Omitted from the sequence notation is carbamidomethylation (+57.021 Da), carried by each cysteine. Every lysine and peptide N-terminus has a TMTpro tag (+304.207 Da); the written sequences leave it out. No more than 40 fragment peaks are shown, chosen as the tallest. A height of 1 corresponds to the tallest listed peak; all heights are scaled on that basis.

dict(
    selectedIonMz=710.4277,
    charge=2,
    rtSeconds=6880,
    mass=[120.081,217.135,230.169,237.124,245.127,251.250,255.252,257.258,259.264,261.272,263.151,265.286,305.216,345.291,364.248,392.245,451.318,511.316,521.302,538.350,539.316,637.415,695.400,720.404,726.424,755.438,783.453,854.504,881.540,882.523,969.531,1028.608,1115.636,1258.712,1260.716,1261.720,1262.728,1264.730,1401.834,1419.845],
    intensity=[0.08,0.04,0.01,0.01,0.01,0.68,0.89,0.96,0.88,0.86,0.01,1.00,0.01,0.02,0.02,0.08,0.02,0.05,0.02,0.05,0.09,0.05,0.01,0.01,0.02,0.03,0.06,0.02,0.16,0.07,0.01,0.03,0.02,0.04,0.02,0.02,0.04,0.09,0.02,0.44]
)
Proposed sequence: SFPFVSK
Estimated probability: 90%
Elemental formula: C56[13C]14H108N10[15N]4O16; Share of listed intensity explained: 16%; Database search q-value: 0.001; Order taken from the database: P3-F4
Fragment ions: 451.32 is y1; 538.35 is y2; 637.42 is y3; 881.54 is y5; 1028.61 is y6; 392.25 is b1; 539.32 is b2; 969.53 is b6; 521.30 is b2-H2O; 364.25 is a1; 511.32 is a2; 1419.85 is precursor; 120.08 is imm F; 305.22 is intact tag

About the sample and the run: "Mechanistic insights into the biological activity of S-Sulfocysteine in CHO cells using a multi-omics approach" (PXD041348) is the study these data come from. The sample is from Cricetulus griseus. Sample conditions: run type: fraction series; strain: CHO-K1 GS; material: cells; extract: tryptic peptides, high pH reversed-phase fraction; fraction: fraction 4. The peptides come from proteins digested with trypsin. The instrument used was timsTOF Pro.